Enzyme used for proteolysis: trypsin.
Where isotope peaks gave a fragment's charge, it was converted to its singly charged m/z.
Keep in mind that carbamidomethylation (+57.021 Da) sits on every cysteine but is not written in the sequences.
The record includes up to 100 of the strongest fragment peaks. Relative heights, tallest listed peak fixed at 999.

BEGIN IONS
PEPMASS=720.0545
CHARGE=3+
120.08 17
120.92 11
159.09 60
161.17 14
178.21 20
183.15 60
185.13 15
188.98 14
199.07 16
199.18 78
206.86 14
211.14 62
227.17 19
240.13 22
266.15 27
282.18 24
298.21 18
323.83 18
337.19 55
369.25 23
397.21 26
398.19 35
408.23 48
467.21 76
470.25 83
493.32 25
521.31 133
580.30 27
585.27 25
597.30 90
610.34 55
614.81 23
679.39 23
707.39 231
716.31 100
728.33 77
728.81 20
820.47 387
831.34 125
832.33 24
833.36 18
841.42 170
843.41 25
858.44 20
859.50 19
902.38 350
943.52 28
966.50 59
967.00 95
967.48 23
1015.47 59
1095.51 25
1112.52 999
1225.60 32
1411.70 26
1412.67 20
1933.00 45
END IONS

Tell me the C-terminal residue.
The residue is arginine (R).

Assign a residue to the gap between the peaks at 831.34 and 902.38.
With a residue mass of 71.04, alanine (A) matches the gap of 71.04.

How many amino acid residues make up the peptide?
The peptide is 20 residues long.

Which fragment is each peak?
159.09 → Imm-W
183.15 → int LP-CO
199.18 → a2
211.14 → int LP
227.17 → b2
240.13 → int PAA
266.15 → int PPA
282.18 → int PLA
337.19 → int PPAA
397.21 → int PLAD
408.23 → int PPAAA
470.25 → y4
521.31 → int PPAAAL
585.27 → y5
610.34 → int PAAALW
716.31 → y6
831.34 → y7
902.38 → y8
966.50 → y18^2
1015.47 → y9
1095.51 → y10-NH3
1112.52 → y10
1225.60 → y11
1411.70 → y12

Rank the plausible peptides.
  LLPPAAALWLPLADMDAHSR 0.99